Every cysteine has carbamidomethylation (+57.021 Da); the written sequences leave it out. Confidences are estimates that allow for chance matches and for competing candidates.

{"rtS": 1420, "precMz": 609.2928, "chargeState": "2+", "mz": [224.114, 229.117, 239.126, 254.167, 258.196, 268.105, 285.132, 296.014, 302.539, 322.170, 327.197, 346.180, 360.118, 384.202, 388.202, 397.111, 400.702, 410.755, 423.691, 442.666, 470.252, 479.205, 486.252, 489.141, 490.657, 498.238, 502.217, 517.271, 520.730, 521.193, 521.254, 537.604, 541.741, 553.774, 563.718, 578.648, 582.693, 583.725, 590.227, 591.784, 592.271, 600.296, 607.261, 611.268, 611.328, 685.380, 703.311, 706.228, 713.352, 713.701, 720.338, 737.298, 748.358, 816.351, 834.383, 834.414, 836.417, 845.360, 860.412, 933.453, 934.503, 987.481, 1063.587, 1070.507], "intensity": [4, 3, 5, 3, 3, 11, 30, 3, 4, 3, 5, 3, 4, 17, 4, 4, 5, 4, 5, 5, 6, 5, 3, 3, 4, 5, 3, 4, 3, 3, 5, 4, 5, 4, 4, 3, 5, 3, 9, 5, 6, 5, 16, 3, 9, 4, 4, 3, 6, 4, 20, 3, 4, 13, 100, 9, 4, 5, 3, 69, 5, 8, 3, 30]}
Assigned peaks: y4 (479.21); y5 +Q (607.26); y6 +L (720.34); y7 +N (834.38); y8 +V (933.45); y9 +H (1070.51); b2 +FH (285.13); b3 +V (384.20); b4 +N (498.24); b5 +L (611.33); y5-NH3 (590.23); y6-NH3 (703.31); precursor-H2O^2+ (600.30)
Ranking: {"FHVNLQCGSR": "99%"}
Mods: only the fixed ones
Error: -5.0 ppm
Share of listed intensity explained: 58%
Bond coverage: 6 of 9
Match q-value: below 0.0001
Measured neutral mass: 1216.571 Da

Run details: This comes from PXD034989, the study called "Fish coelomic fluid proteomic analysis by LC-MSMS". Protein cleavage by trypsin. Recorded on timsTOF Pro.